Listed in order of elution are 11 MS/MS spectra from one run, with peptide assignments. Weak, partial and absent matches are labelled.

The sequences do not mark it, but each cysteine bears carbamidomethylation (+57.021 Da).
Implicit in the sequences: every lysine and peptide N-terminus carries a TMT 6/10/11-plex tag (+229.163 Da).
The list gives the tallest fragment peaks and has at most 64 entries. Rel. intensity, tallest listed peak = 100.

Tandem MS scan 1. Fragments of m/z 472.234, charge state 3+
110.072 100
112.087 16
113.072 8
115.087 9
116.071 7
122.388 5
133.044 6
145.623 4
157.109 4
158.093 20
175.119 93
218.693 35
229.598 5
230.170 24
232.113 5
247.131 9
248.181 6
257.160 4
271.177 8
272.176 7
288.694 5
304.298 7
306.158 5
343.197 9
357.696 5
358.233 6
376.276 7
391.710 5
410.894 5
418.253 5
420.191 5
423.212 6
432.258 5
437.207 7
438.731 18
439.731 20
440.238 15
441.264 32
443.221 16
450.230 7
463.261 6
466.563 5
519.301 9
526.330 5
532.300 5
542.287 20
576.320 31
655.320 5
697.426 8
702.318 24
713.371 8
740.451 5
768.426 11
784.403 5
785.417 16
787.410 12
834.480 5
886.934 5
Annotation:
  175.12 y1 +R
  306.16 y2 +M
  443.22 y3 +H
  542.29 y4 +V
  702.32 y5 +C
  420.19 y6++ +H
  418.25 b2 +ST
  519.30 b3 +T
  576.32 b4 +G
  713.37 b5 +H
  437.21 b6++ +C
  157.11 y1-H2O
  158.09 y1-NH3
  466.56 parent-NH3+++
  110.07 imm(H)
  112.09 imm(R-NH3)
  133.04 imm(C(cam))
  230.17 cleaved tag
Match: STTGHCVHMR - near certain, 99%
Monoisotopic mass: 1413.6808 Da; Order not shown by the fragments: S1-T2

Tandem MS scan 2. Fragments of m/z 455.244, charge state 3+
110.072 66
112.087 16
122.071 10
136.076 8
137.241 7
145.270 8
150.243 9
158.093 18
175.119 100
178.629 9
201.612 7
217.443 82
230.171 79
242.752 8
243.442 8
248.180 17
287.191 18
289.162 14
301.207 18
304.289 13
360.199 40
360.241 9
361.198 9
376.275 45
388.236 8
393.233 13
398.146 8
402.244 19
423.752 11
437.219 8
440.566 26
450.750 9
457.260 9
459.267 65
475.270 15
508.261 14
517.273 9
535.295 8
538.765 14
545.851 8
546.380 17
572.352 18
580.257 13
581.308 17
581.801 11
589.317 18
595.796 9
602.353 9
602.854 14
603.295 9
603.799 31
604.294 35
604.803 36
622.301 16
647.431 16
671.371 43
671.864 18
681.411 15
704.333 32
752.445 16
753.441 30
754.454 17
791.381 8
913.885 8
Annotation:
  175.12 y1 +R
  289.16 y2 +N
  360.20 y3 +A
  459.27 y4 +V
  572.35 y5 +L
  301.21 b1 +A
  388.24 b2 +S
  475.27 b3 +S
  589.32 b4 +N
  704.33 b5 +D
  791.38 b6 +S
  158.09 y1-NH3
  457.26 b3-H2O
  360.24 a2
  112.09 imm(R-NH3)
  230.17 cleaved tag
Match: ASSNDSLVANR selected as M+1 - very likely, 90%
Monoisotopic mass: 1361.7102 Da; Order not shown by the fragments: none

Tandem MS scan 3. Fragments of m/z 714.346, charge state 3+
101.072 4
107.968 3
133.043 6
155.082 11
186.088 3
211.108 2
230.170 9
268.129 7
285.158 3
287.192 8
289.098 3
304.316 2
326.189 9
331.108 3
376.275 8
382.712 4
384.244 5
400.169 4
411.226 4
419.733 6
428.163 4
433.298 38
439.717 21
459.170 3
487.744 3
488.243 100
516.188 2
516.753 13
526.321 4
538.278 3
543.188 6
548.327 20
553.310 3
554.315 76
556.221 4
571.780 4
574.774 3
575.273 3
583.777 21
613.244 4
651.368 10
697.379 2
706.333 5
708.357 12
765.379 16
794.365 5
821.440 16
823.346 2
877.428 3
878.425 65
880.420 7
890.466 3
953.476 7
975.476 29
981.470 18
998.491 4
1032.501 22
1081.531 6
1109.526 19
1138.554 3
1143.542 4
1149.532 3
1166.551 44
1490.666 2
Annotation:
  376.28 y1 +K
  433.30 y2 +G
  548.33 y3 +D
  708.36 y4 +C
  765.38 y5 +G
  878.43 y6 +P(ox)
  439.72 y6++
  975.48 y7 +P
  488.24 y7++
  1032.50 y8 +G
  516.75 y8++
  1490.67 y12
  794.37 y13++ +P
  287.19 b1 +G
  384.24 b2 +P
  554.32 b4 +P(ox)G
  651.37 b5 +P
  821.44 b7 +P(ox)G
  981.47 b8 +C
  1109.53 b9 +Q
  1166.55 b10 +G
  1143.54 y9-NH3
  571.78 y9-H2O++
  1149.53 b10-NH3
  526.32 a4
  953.48 a8
  1081.53 a9
  1138.55 a10
  155.08 int GP
  186.09 int QG
  211.11 int PP(ox)
  268.13 int PP(ox)G
  289.10 int CQ
  331.11 int P(ox)GC
  428.16 int PP(ox)GC
  459.17 int P(ox)GCQ
  516.19 int P(ox)GCQG
  543.19 int PP(ox)GCD
  556.22 int PP(ox)GCQ
  613.24 int PP(ox)GCQG
  101.07 imm(Q)
  133.04 imm(C(cam))
  230.17 cleaved tag
Match: GPP(ox)GPP(ox)GCQGPP(ox)GCDGK - likely, 75%; another sequence or form - long shot, 25%

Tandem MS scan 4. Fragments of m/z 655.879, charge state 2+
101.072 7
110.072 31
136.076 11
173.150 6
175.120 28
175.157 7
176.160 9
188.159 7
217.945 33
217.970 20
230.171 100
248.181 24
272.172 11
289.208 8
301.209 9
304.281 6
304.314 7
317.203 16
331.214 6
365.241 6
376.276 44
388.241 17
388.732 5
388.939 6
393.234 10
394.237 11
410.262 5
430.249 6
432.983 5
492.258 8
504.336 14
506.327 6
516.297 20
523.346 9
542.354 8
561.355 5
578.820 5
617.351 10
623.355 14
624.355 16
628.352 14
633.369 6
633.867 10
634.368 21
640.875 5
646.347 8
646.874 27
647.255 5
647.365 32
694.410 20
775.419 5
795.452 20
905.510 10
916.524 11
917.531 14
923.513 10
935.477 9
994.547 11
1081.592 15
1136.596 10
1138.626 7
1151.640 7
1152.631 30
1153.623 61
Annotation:
  376.28 y1 +K
  523.35 y2 +F
  694.41 y4 +GN
  795.45 y5 +T
  923.51 y6 +Q
  994.55 y7 +A
  317.20 b1 +S
  388.24 b2 +A
  516.30 b3 +Q
  617.35 b4 +T
  935.48 b7 +GNF
  506.33 y2-NH3
  905.51 y6-H2O
  289.21 a1
  646.87 parent-H2O++
  647.37 parent-NH3++
  101.07 imm(Q)
  230.17 cleaved tag
Match: SAQTGNFK - near certain, 99%
Monoisotopic mass: 1309.7396 Da; Order not shown by the fragments: G5-N6

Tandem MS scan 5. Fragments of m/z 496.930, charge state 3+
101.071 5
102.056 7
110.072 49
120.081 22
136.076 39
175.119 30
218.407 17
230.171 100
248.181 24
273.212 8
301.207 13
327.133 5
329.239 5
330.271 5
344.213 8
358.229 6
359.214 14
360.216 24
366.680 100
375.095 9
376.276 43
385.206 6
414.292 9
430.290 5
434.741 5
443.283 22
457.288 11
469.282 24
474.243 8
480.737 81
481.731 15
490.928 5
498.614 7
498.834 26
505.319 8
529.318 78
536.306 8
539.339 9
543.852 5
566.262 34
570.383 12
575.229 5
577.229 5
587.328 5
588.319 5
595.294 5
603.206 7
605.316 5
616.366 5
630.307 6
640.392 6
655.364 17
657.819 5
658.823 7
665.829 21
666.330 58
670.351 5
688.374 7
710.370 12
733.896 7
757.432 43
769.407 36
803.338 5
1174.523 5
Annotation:
  376.28 y1 +K
  536.31 y2 +C
  710.37 y4 +SS
  480.74 y6++ +LD(na)
  301.21 b1 +A
  414.29 b2 +L
  529.32 b3 +D
  273.21 a1
  490.93 parent-H2O+++
  230.17 cleaved tag
Match: ALDLDSSCK, carrying a sodium ion in place of a proton (+21.982 Da) at an undetermined site - very likely, 90%

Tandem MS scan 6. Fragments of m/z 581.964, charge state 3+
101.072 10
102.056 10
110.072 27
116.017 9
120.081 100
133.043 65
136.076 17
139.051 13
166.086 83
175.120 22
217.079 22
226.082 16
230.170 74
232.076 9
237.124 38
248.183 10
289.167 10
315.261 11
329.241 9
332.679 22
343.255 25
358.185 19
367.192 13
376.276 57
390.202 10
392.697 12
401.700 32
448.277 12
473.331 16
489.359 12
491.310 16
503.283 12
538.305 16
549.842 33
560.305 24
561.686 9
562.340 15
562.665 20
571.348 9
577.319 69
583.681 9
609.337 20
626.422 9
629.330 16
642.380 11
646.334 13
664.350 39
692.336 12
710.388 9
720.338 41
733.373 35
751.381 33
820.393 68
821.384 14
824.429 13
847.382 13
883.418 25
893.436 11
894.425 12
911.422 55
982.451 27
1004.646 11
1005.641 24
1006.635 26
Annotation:
  175.12 y1 +R
  538.31 y4 +SYL
  609.34 y5 +A
  710.39 y6 +T
  824.43 y7 +N
  390.20 b1 +C
  503.28 b2 +L
  560.31 b3 +G
  720.34 b4 +C
  894.43 y8-NH3
  133.04 imm(C(cam))
  136.08 imm(Y)
  230.17 cleaved tag
Match: CLGCISNTASYLR - very likely, 90%
Monoisotopic mass: 1742.8647 Da; Order not shown by the fragments: I5-S6, S10-L12

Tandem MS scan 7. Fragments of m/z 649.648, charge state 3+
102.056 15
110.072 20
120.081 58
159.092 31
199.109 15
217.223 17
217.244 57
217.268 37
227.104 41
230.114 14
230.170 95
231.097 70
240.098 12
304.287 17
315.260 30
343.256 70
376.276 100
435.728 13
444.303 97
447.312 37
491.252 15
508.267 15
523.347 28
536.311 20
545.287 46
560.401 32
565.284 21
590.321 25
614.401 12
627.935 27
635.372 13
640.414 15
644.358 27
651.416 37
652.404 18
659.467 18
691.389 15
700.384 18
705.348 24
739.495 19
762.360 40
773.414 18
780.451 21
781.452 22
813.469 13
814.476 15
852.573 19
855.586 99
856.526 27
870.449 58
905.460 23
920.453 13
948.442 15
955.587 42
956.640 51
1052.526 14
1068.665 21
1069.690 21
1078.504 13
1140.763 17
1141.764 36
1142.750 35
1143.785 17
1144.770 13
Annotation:
  545.29 y4
  644.36 y5 +V
  870.45 y7 +PE
  435.73 y7++
  491.25 b2 +CT
  590.32 b3 +V
  705.35 b4 +N(deam)
  762.36 b5 +G
  948.44 b6 +W
  920.45 a6
  102.06 imm(E)
  159.09 imm(W)
  230.17 cleaved tag
Match: CTVN(deam)GWEPEVPCLR - very likely, 85%; another sequence or form - long shot, 15%
Monoisotopic mass: 1945.9229 Da; Order not shown by the fragments: C1-T2, P8-E9, P11-R14

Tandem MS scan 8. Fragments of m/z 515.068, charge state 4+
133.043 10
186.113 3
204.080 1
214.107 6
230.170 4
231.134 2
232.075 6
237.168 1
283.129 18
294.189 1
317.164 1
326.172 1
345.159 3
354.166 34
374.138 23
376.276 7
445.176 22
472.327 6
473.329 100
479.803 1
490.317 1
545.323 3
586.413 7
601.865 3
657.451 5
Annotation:
  376.28 y1 +K
  490.32 y2 +N
  294.19 y3++ +P
  479.80 b4++
  545.32 b5++ +M
  601.87 b6++ +L
  230.17 cleaved tag
Match: KIEEMLPLGPNK selected as M+1 - very likely, 90%
Monoisotopic mass: 2055.2371 Da; Order not shown by the fragments: K1-E4, P7-G9

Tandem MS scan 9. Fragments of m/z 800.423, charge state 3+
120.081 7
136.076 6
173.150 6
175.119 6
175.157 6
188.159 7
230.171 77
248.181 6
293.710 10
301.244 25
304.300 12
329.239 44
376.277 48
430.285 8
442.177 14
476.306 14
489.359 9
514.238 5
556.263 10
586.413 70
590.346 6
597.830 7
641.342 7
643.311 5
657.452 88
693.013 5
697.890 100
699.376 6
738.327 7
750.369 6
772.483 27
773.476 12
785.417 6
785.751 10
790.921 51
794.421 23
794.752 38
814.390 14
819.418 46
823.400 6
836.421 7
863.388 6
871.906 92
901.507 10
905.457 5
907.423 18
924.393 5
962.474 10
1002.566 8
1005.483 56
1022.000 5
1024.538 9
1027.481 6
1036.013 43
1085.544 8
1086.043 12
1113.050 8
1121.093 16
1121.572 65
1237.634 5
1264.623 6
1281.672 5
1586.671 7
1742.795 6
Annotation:
  376.28 y1 +K
  489.36 y2 +L
  586.41 y3 +P
  293.71 y3++
  657.45 y4 +A
  772.48 y5 +D
  1024.54 y7 +TE(na)
  597.83 y9++ +GI
  1281.67 y10 +S
  641.34 y10++
  697.89 y11++ +L
  790.92 y13++ +AD
  905.46 y15++ +ND
  962.47 y16++ +N
  1036.01 y17++ +F
  329.24 b1 +V
  476.31 b2 +F
  590.35 b3 +N
  819.42 b5 +ND
  1005.48 b7 +AD
  1742.80 b14
  1027.48 y17-NH3++
  301.24 a1
  794.42 parent-H2O+++
  794.75 parent-NH3+++
  120.08 imm(F)
  230.17 cleaved tag
Match: VFNNDADLSGITEDAPLK plus a sodium ion in place of a proton (+21.982 Da), site not determined - very likely, 90%

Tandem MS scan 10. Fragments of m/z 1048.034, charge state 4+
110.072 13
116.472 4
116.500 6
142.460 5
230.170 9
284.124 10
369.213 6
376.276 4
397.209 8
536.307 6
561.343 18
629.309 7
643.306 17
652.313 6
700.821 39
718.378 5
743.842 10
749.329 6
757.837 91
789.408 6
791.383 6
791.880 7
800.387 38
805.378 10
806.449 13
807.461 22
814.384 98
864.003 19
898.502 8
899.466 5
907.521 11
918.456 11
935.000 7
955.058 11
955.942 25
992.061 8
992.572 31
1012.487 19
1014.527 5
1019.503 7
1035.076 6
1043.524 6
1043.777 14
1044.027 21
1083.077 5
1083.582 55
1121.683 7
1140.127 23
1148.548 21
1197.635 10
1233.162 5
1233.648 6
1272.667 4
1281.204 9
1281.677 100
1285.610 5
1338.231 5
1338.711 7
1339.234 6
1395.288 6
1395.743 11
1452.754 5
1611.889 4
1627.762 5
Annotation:
  376.28 y1 +K
  536.31 y2 +C
  1121.68 y5 +KEV
  561.34 y5++
  1611.89 y9
  806.45 y9++
  935.00 y12++ +AAD
  1083.58 y15++ +PSI
  1140.13 y16++ +L
  1197.64 y17++ +D
  1233.16 y18++ +A
  1281.68 y19++ +P
  1338.23 y20++ +I
  1452.75 y22++ +DN
  1014.53 y23+++ +H
  718.38 b4
  789.41 b5 +A
  918.46 b6 +E
  1019.50 b7 +T
  1148.55 b8 +E
  1285.61 b9 +H
  643.31 b9++
  700.82 b10++ +D
  757.84 b11++ +N
  1627.76 b12 +I
  814.38 b12++
  955.94 b15++ +PAD
  1012.49 b16++ +L
  1272.67 y19-H2O++
  749.33 b11-NH3++
  805.38 b12-H2O++
  1043.52 parent-H2O++++
  1043.78 parent-NH3++++
  284.12 int PAD
  369.21 int PSIA
  397.21 int IPAD
  110.07 imm(H)
  230.17 cleaved tag
  1044.03 parent-NH3++++ isotope
Match: SQCLAETEHDNIPADLPSIAADFVEDKEVCK - likely, 75%; another sequence or form - long shot, 25%

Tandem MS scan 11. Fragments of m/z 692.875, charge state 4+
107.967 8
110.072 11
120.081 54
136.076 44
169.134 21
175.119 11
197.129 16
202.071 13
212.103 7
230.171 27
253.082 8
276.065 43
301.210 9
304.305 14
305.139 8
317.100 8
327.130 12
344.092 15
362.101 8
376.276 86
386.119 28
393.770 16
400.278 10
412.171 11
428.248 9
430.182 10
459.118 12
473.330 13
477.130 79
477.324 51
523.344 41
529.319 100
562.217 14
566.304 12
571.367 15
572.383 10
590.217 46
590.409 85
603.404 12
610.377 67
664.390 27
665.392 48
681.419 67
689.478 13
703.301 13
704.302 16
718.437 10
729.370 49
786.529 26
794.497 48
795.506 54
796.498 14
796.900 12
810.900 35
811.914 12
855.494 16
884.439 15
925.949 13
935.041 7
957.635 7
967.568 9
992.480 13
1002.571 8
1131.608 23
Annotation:
  376.28 y1 +K
  477.32 y2 +T
  590.41 y3 +L
  689.48 y4 +V
  786.53 y5 +P
  393.77 y5++
  571.37 b3 +VLE
  718.44 b4 +F
  855.49 b5 +H
  428.25 b5++
  1002.57 b6 +F
  1131.61 b7 +E
  566.30 b7++
  729.37 b10++ +PND
  810.90 b11++ +Y
  884.44 b12++ +F
  925.95 b13-H2O++
  327.13 int PND
  110.07 imm(H)
  120.08 imm(F)
  136.08 imm(Y)
  230.17 cleaved tag
Match: VLEFHFEPNDYFTNPVLTK - near certain, 99%
Monoisotopic mass: 2767.4627 Da; Order not shown by the fragments: V1-E3, P8-D10, T13-N14

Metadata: Source organism: Rattus norvegicus. The study asks how gonadotropin-releasing hormone (GnRH) stimulation changes protein abundance and protein phosphorylation in the rat adenohypophysis, in relation to FSH synthesis and secretion. Male rats received a GnRH analog (gonadorelin) or served as negative controls, three pooled replicates per group. Samples were TMT-labelled, combined, fractionated by high-pH HPLC and analysed for the proteome and an IMAC-enriched phosphoproteome. Sample details: material: adenohypophysis; multiplexed conditions: negative control and GnRH (gonadorelin) treated. The digest was prepared with trypsin. For these measurements the instrument was Q Exactive HF and fragmentation was done by HCD.